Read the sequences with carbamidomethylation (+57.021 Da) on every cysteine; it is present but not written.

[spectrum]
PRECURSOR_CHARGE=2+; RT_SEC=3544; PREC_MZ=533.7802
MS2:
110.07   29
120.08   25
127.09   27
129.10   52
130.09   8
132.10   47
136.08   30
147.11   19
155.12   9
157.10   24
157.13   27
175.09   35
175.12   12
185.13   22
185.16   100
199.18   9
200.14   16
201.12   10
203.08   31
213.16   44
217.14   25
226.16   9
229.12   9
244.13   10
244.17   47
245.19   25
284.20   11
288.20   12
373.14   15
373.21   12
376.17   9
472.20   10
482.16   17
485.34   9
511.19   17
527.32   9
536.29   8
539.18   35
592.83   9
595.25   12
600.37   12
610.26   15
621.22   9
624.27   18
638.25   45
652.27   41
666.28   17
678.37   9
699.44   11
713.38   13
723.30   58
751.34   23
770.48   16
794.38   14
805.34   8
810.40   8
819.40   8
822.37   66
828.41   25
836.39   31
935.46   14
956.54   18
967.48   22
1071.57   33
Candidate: VGDDNHIALI
Reliability: 0.99
Modified residues: none | Elemental formula: C46H75N13O16 | Calculated monoisotopic mass: 1065.5455 Da | Mass error: +0.4 ppm | Bonds covered: 6 of 9 | Observed mass: 1065.546 Da | Residues whose order the peaks leave open: D3-H6
Peak identities: 110.07 is H immonium; 129.10 is a2; 132.10 is y1; 157.10 is b2; 244.13 is a3; 245.19 is y2; 376.17 is b7²⁺; 482.16 is int DDNH; 610.26 is a6; 621.22 is b6-NH3; 638.25 is b6; 751.34 is b7; 794.38 is a8; 805.34 is b8-NH3; 822.37 is b8; 935.46 is b9; 967.48 is y9

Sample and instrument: Digest: trypsin. MS instrument: Orbitrap Exploris 480 | fragmentation: HCD.